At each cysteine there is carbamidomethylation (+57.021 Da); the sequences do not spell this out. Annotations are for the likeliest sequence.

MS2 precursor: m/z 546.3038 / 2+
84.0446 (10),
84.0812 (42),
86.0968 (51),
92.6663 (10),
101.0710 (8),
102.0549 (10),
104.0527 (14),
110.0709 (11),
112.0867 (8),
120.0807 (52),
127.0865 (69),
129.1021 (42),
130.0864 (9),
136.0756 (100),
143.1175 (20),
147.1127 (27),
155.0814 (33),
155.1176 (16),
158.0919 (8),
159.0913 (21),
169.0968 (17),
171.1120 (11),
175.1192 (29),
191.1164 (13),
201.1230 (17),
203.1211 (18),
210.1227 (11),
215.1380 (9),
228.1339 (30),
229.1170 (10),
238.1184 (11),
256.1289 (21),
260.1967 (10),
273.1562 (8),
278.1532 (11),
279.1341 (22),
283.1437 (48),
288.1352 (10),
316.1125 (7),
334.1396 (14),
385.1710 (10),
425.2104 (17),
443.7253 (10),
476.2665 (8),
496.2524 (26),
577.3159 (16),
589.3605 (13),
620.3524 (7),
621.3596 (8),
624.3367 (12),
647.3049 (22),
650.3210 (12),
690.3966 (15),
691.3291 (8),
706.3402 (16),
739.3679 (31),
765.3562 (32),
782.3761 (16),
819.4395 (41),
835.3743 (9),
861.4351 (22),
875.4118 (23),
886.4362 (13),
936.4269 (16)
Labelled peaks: y1 +K at 147.1127, y2 +L at 260.1967, y4 +SE at 476.2665, y5 +T at 577.3159, y6 +L at 690.3966, y7 +E at 819.4395, b2 +TK(carb) at 273.1562, y1-H2O at 129.1021, y1-NH3 at 130.0864, b2-NH3 at 256.1289, b3-NH3 at 385.1710, immonium E-H2O at 84.0446, immonium K-NH3 at 84.0812, immonium L/I at 86.0968, immonium E at 102.0549
Peptide: TK(carb)ELTSELK
Confidence in the match: good, 85%
Mods: carbamylation on K2
Monoisotopic mass: 1090.5870 Da
Precursor mass error: +5.5 ppm
Bond coverage: 6 of 8
Protein match: Neutrophil gelatinase-associated lipocalin (LCN2, P80188)
Precursor neutral mass: 1090.593 Da
Order not fixed by the main ion series: T1-K2, S6-E7

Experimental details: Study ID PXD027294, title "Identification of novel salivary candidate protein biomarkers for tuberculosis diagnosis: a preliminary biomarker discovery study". This sample is of Homo sapiens origin. Conditions of this sample: material: saliva. Protease for the digest: trypsin. MS/MS on Q Exactive, fragmentation by HCD.